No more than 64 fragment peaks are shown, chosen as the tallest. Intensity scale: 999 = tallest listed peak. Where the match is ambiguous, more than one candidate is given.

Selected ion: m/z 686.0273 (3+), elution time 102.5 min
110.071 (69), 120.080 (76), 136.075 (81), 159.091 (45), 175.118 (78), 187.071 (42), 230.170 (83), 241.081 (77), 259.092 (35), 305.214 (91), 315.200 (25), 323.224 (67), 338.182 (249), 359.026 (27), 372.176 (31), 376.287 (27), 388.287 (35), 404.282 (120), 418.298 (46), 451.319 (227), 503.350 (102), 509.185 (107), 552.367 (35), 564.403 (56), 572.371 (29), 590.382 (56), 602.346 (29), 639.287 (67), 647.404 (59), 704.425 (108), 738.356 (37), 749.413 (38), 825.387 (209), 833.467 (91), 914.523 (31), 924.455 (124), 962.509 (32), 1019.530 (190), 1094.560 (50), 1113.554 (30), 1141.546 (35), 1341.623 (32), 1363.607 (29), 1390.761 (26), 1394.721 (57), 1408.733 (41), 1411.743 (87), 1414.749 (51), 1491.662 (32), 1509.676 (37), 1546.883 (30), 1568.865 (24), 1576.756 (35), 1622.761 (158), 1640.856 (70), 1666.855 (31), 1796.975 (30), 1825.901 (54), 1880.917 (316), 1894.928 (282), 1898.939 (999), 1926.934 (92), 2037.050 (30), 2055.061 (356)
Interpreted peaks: y1 175.118, y2 338.182, y4 639.287, y5 738.356, y6 825.387, y7 924.455, y9 1094.560, b1 404.282, b2 503.350, b3 590.382, b4 647.404, b5 704.425, b6 833.467, b7 962.509, b8 1019.530, b3-H2O 572.371, a1 376.287, imm(Y) 136.075, imm(W) 159.091, tag ion 305.214
Best match: (+304.21)-VVSGGEEGLVSVWDYR (confident)
PTMs: a TMTpro tag on the N-terminus
Calculated mass: 2055.0598 Da
Error: +0.2 ppm
Matched intensity: 31%
Cleavages seen: 14 of 15
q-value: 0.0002
From protein: F-box/WD repeat-containing protein 8 (Fbxw8, Q8BIA4)
Protein positions: 488-503
Order not shown by the fragments: W13-D14

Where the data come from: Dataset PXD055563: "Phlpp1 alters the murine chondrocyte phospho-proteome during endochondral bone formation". Organism: Mus musculus. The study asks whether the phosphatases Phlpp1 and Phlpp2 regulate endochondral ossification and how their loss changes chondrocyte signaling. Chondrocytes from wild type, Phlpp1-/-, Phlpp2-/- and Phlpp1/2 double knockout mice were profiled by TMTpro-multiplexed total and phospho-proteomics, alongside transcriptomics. Conditions of this sample: material: chondrocytes; extract: total protein (unenriched); fraction: 01. The digesting enzyme was trypsin. These spectra were measured on Orbitrap Fusion Lumos.